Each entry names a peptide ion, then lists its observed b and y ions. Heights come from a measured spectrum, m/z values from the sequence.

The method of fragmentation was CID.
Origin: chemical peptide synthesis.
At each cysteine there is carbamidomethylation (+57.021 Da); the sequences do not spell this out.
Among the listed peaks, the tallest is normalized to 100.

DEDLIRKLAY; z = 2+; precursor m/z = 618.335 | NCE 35
  182.081[10] y1+
  245.077[8] b2+
  253.118[10] y2+
  360.104[22] b3+
  366.202[12] y3+
  371.690[2] b6++
  382.245[2] y6++
  435.738[4] b7++
  438.787[20] y7++
  473.188[10] b4+
  492.280[29] b8++
  494.297[4] y4+
  496.300[20] y8++
  527.798[100] b9++
  560.822[54] y9++
  586.272[11] b5+
  650.398[18] y5+
  742.373[12] b6+
  763.482[14] y6+
  870.468[21] b7+
  876.567[7] y7+
  983.552[14] b8+
  991.594[7] y8+
  1054.589[25] b9+

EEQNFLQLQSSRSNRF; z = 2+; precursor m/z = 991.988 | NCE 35
  436.230[2] y3+
  501.194[4] b4+
  523.262[10] y4+
  611.818[4] y10++
  648.262[4] b5+
  668.360[6] y11++
  741.894[16] y12++
  761.346[4] b6+
  766.395[4] y6+
  774.376[4] b13++
  798.916[4] y13++
  853.427[4] y7+
  862.945[100] y14++
  889.405[4] b7+
  909.448[92] b15++
  927.466[84] y15++
  1002.489[4] b8+
  1094.570[2] y9+
  1460.713[8] b12+
  1547.745[4] b13+

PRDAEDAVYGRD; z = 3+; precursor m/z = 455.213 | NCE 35
  255.619[22] y4++
  285.138[2] b5++
  290.146[1] y2+
  305.153[14] y5++
  340.672[3] y6++
  342.651[9] b6++
  347.167[32] y3+
  369.188[4] b3+
  378.170[49] b7++
  398.185[7] y7++
  427.704[91] b8++
  440.225[7] b4+
  498.225[3] y9++
  509.235[29] b9++
  510.231[100] y4+
  537.746[2] b10++
  569.268[5] b5+
  609.299[12] y5+
  615.797[3] b11++
  680.336[2] y6+
  684.295[3] b6+
  755.332[26] b7+
  854.400[11] b8+

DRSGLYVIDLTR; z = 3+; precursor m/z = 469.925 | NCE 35
  175.119[2] y1+
  276.167[9] y2+
  309.184[35] y5++
  346.672[8] b6++
  359.167[17] b3+
  389.251[15] y3+
  396.206[79] b7++
  440.250[5] y7++
  452.748[100] b8++
  504.278[64] y4+
  510.261[22] b9++
  529.273[4] b5+
  566.803[17] b10++
  617.362[54] y5+
  646.870[8] y11++
  692.336[23] b6+
  716.430[5] y6+
  791.405[34] b7+
  1019.516[1] b9+

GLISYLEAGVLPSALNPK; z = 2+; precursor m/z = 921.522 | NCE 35
  358.208[5] y3+
  471.293[2] y4+
  534.292[1] b5+
  542.330[1] y5+
  629.362[3] y6+
  647.376[2] b6+
  726.414[100] y7+
  776.419[5] b7+
  836.469[1] y16++
  839.499[58] y8+
  847.456[16] b8+
  893.011[6] y17++
  904.477[10] b9+
  938.567[11] y9+
  995.588[38] y10+
  1003.546[39] b10+
  1066.625[14] y11+
  1116.630[49] b11+
  1195.668[10] y12+
  1213.683[1] b12+
  1308.752[4] y13+
  1371.752[2] b14+
  1484.836[7] b15+
  1598.879[9] b16+

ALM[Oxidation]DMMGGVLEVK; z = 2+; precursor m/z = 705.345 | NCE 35
  246.181[19] y2+
  332.164[6] b3+
  351.213[1] y7++
  375.224[29] y3+
  447.191[9] b4+
  482.254[1] y9++
  488.308[41] y4+
  539.767[2] y10++
  578.231[34] b5+
  587.376[9] y5+
  613.285[100] y11++
  644.398[26] y6+
  669.827[16] y12++
  766.293[16] b7+
  823.315[7] b8+
  832.460[71] y8+
  922.383[36] b9+
  963.500[14] y9+
  1035.467[45] b10+
  1078.527[46] y10+
  1164.510[33] b11+
  1225.562[15] y11+
  1263.578[34] b12+

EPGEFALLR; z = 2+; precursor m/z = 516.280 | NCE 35
  175.119[18] y1+
  227.103[2] b2+
  236.666[1] y4++
  288.203[74] y2+
  310.200[2] y5++
  374.721[1] y6++
  401.287[59] y3+
  403.232[14] y7++
  413.167[5] b4+
  451.758[2] y8++
  472.324[100] y4+
  560.235[1] b5+
  619.393[99] y5+
  631.272[3] b6+
  744.356[2] b7+
  748.435[2] y6+
  805.457[9] y7+
  857.440[2] b8+

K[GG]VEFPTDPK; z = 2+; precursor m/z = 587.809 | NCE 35
  244.166[55] y2+
  342.214[14] b2+
  460.240[1] y4+
  471.256[16] b3+
  514.756[1] b8++
  557.293[25] y5+
  618.325[20] b4+
  704.361[21] y6+
  715.377[1] b5+
  816.425[3] b6+
  833.404[42] y7+
  931.452[100] b7+
  932.472[36] y8+

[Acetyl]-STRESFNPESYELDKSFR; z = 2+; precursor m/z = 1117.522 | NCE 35
  387.199[4] b3+
  409.219[4] y3+
  516.241[4] b4+
  537.314[100] y4+
  603.273[2] b5+
  652.341[4] y5+
  735.313[1] b12++
  750.342[5] b6+
  765.425[14] y6+
  816.389[3] y13++
  864.385[24] b7+
  894.468[4] y7+
  924.426[1] y15++
  956.932[2] b16++
  961.437[3] b8+
  1002.477[3] y16++
  1030.466[3] b17++
  1053.000[2] y17++
  1057.531[5] y8+
  1090.480[29] b9+
  1144.563[24] y9+
  1177.512[4] b10+
  1273.606[2] y10+
  1340.575[4] b11+
  1370.659[25] y11+
  1469.618[19] b12+
  1484.702[5] y12+
  1582.702[5] b13+
  1631.770[2] y13+
  1697.729[84] b14+
  1718.802[6] y14+
  1825.824[3] b15+
  1847.845[3] y15+